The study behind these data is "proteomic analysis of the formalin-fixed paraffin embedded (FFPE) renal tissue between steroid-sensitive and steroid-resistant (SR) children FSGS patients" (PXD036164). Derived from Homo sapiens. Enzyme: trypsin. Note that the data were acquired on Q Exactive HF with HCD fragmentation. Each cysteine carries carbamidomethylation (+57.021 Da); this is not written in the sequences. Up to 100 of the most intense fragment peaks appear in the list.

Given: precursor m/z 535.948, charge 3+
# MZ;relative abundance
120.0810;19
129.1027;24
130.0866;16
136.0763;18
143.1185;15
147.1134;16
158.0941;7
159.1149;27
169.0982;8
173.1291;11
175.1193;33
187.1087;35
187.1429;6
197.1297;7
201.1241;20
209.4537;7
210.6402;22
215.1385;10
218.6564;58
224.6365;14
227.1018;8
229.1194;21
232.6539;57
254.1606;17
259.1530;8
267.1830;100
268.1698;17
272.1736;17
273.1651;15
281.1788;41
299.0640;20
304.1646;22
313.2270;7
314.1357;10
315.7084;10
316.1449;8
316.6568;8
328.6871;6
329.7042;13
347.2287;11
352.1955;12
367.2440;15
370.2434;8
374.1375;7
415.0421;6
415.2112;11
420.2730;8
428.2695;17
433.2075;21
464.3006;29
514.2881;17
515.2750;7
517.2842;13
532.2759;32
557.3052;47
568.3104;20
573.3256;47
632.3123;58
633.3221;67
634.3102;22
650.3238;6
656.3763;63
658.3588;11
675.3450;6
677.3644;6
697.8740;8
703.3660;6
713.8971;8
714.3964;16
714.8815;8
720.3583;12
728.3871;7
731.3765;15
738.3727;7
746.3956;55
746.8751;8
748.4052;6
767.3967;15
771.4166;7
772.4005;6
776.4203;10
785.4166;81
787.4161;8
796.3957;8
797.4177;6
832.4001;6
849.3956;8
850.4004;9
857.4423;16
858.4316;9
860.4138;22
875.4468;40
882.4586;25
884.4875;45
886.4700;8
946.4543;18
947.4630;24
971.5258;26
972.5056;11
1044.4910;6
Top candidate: K[+14.0157]VAGM[+15.9949]DVELTVEER (prob. 0.85); else another sequence or form (prob. 0.15)
Modifications: methylation on K1 and oxidation on M5; Molecular formula: C67H116N18O25S; Calculated monoisotopic mass: 1604.8080 Da; Matched intensity: 24%; Cleavages seen: 11 of 13; Protein: 14-3-3 protein epsilon (YWHAE, P62258); Protein positions: 29-42; Protein's organism: Homo sapiens; Order taken from the database: K1-A3
Fragment assignments: 158.0941: y(1)-NH3; 175.1193: y(1); 304.1646: y(2); 313.2270: b(3); 316.6568: b(6)^2; 370.2434: b(4); 433.2075: y(3); 517.2842: b(5); 532.2759: y(4); 568.3104: b(6)-CH4SO; 632.3123: b(6); 633.3221: y(5); 728.3871: y(6)-H2O; 731.3765: b(7); 746.3956: y(6); 857.4423: y(7)-H2O; 858.4316: y(7)-NH3; 860.4138: b(8); 875.4468: y(7)